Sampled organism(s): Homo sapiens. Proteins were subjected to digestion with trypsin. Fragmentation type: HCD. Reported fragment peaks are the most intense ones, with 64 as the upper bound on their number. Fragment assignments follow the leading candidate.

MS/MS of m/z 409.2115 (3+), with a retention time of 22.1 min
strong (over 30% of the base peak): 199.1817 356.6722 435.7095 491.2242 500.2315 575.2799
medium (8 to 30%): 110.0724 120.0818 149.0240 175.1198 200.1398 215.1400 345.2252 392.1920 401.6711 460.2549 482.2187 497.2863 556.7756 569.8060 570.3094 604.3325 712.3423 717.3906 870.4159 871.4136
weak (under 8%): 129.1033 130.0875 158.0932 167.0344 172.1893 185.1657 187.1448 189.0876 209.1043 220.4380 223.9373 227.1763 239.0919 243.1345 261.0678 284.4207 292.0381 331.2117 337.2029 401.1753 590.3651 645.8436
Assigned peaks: 175.12 (y1), 345.23 (y3), 460.25 (y4), 575.28 (y5), 712.34 (y6), 356.67 (y6++), 392.19 (y7++), 870.42 (y8), 435.71 (y8++), 500.23 (y9++), 556.78 (y10++), 227.18 (b2), 158.09 (y1-NH3), 491.22 (y9-H2O++), 199.18 (a2), 209.10 (internal-AH), 215.14 (internal-IE-CO), 243.13 (internal-IE), 110.07 (imm H), 871.41 (y8 isotope)
Peptide: LIESAHDN(deam)GLR
Reliability: near certain
Mods: deamidation on N8 | Molecular formula: C51H84N16O19 | Calculated mass: 1224.6099 Da | Protein match: Cyclin-G1 (CCNG1, P51959) | Measured neutral mass: 1224.613 Da